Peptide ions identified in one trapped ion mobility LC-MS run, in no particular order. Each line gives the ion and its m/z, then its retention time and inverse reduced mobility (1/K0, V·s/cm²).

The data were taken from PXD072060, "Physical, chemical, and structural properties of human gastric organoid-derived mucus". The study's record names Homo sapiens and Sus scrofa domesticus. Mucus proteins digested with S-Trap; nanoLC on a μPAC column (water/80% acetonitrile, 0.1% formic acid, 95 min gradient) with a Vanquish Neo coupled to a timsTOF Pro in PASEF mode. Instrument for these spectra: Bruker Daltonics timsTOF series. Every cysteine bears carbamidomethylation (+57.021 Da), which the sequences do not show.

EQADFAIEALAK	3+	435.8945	39.6	0.724
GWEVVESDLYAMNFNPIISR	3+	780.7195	67.7	0.891
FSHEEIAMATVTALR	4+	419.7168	41.2	0.735
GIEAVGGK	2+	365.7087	7.6	0.688
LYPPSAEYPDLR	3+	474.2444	33.5	0.786
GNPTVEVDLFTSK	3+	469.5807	39.3	0.734
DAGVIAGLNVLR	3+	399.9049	44.5	0.735